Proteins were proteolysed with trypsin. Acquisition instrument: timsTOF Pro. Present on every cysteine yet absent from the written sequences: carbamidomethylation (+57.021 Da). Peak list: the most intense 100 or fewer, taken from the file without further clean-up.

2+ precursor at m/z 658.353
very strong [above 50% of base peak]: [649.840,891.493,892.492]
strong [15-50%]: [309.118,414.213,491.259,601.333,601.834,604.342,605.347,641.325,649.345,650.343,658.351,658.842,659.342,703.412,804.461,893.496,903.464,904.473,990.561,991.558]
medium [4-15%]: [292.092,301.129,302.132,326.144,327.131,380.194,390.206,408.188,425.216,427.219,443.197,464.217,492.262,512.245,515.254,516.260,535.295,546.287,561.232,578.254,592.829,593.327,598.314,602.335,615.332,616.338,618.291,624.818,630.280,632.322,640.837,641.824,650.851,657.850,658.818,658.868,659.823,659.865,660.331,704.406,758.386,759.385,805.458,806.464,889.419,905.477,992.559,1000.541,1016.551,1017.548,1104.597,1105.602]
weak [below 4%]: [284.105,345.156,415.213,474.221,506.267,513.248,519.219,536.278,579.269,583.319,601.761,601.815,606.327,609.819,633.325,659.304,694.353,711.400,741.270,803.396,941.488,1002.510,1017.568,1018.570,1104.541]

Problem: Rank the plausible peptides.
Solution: {"NPNVSTVITGASR": 0.99}

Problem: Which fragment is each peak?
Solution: 309.118 b3-NH3 | 326.144 b3 | 390.206 y4 | 408.188 b4-NH3 | 425.216 b4 | 491.259 y5 | 492.262 y5 13C | 512.245 b5 | 601.333 y12(2+) | 601.834 y12(2+) 13C | 602.335 y12(2+) 13C2 | 604.342 y6 | 605.347 y6 13C | 649.345 precursor-H2O(2+) | 649.840 precursor-NH3(2+) | 650.343 precursor-NH3(2+) 13C | 650.851 precursor-NH3(2+) 13C2 | 658.351 precursor(2+) | 694.353 b7-H2O | 703.412 y7 | 804.461 y8 | 805.458 y8 13C | 806.464 y8 13C2 | 891.493 y9 | 892.492 y9 13C | 893.496 y9 13C2 | 990.561 y10 | 991.558 y10 13C | 992.559 y10 13C2 | 1104.597 y11 | 1105.602 y11 13C

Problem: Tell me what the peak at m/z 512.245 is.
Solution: m/z 512.245 corresponds to b5, i.e. the first 5 residues (NPNVS), charge 1+.

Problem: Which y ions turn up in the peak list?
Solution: y4, y5, y6, y7, y8, y9, y10, y11 and y12.

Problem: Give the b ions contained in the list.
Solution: b3, b4 and b5.

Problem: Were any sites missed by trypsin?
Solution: No missed sites.